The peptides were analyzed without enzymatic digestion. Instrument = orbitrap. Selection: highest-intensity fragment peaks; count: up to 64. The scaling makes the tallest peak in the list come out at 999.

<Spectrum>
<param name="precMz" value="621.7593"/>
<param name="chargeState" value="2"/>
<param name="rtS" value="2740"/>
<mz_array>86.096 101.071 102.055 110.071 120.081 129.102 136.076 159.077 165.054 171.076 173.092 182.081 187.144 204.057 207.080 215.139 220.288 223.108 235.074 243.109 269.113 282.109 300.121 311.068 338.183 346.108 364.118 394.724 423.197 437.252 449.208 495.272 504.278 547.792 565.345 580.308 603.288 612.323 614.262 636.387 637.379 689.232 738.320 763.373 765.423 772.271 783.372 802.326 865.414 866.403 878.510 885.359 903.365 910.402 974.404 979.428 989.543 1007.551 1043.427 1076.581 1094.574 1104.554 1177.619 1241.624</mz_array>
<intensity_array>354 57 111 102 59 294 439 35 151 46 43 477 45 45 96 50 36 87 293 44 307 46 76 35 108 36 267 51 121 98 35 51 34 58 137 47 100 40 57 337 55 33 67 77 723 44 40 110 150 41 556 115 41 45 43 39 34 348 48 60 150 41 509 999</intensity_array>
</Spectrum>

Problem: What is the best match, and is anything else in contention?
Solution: LTDHM(ox)GMTASY
ID confidence: 0.95
Competing matches: LTDHMGM(ox)TASY (0.05)
The site of the modification is ambiguous.

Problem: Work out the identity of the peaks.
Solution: 182.081 (y1); 136.076 (Y immonium); 86.096 (L/I immonium); 269.113 (y2); 885.359 (b8-H2O); 802.326 (b7); 110.071 (H immonium); 738.320 (b7-CH4SO); 614.262 (b5); 215.139 (b2); 1043.427 (b10-H2O); 187.144 (a2); 910.402 (b9-CH4SO); 974.404 (b9); 903.365 (b8); 449.208 (b4-H2O)
Probable co-eluting peptide: M(ox)SEIEAKVRY (2+), giving 235.074 (b2); 338.183 (y2); 364.118 (b3); 437.252 (y3); 565.345 (y4); 765.423 (y6); 878.510 (y7); 1007.551 (y8)